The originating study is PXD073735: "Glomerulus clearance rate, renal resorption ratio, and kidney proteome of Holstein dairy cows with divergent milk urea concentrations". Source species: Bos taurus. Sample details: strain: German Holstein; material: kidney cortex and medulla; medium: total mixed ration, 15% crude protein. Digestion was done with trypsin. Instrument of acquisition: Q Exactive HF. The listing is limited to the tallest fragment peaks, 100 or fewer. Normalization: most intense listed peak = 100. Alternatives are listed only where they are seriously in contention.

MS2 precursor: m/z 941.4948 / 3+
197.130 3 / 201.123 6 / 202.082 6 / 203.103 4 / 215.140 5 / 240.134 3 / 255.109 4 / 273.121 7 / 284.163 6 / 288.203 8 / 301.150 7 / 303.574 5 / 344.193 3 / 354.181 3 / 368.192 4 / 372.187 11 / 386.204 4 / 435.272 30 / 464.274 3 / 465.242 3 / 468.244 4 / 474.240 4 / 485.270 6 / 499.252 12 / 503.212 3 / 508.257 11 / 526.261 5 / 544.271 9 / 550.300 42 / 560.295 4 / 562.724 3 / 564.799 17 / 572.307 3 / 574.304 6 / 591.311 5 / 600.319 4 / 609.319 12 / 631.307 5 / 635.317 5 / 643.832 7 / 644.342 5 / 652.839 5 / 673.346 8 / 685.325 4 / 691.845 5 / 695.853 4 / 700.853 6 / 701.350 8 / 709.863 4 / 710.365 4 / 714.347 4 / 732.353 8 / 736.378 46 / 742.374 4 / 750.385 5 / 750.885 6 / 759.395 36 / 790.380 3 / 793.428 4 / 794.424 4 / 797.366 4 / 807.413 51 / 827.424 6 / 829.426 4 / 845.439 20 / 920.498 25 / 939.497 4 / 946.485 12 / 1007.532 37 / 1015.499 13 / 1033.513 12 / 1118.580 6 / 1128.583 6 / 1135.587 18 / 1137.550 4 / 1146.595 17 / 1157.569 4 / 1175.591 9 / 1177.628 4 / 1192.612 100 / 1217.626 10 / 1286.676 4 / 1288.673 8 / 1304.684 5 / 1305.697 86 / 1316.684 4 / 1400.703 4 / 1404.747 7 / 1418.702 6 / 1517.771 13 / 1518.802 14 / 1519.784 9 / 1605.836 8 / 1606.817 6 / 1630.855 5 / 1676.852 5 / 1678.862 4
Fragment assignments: 288.203 -> y2 +IR | 435.272 -> y3 +F | 550.300 -> y4 +D | 736.378 -> y5 +W | 807.413 -> y6 +A | 920.498 -> y7 +L | 1007.532 -> y8 +S | 1135.587 -> y9 +Q | 1192.612 -> y10 +G | 1305.697 -> y11 +I | 1404.747 -> y12 +V | 1518.802 -> y13 +N | 1605.836 -> y14 +S | 1676.852 -> y15 +A | 372.187 -> b3 +KQD | 544.271 -> b5 +AT | 631.307 -> b6 +S | 732.353 -> b7 +T | 845.439 -> b8 +I | 946.485 -> b9 +T | 1033.513 -> b10 +S | 1146.595 -> b11 +I | 1217.626 -> b12 +A | 609.319 -> b12(2+) | 1304.684 -> b13 +S | 652.839 -> b13(2+) | 1418.702 -> b14 +N | 709.863 -> b14(2+) | 1517.771 -> b15 +V | 759.395 -> b15(2+) | 1630.855 -> b16 +I | 790.380 -> y6-17 | 1175.591 -> y10-17 | 1288.673 -> y11-17 | 644.342 -> y11-18(2+) | 794.424 -> y14-18(2+) | 240.134 -> b2-17 | 354.181 -> b3-18 | 526.261 -> b5-18 | 714.347 -> b7-18 | 827.424 -> b8-18 | 1015.499 -> b10-18 | 508.257 -> b10-18(2+) | 1128.583 -> b11-18 | 564.799 -> b11-18(2+) | 600.319 -> b12-18(2+) | 1286.676 -> b13-18 | 643.832 -> b13-18(2+) | 1400.703 -> b14-18 | 700.853 -> b14-18(2+) | 701.350 -> b14-17(2+) | 750.385 -> b15-18(2+) | 750.885 -> b15-17(2+) | 344.193 -> a3 | 197.130 -> int(TI-18) | 201.123 -> int(SI) | 202.082 -> int(SN) | 215.140 -> int(TI) | 255.109 -> int(ASN-18) | 273.121 -> int(ASN) | 301.150 -> int(SNV) | 386.204 -> int(IASN) | 710.365 -> b14(2+) 13C
First choice: KQDATSTITSIASNVIGQSLAWDFIR
Confidence: 0.99
Modifications: none | Monoisotopic mass: 2821.4610 Da | Error: +0.5 ppm | Explained intensity: 84% | Cleavages seen: 21 of 25 | Source protein: Aminopeptidase N (ANPEP, P79098) | Location: 855-880 | Precursor neutral mass: 2821.463 Da | Stretches of unproven order: K1-D3, A4-T5, I25-R26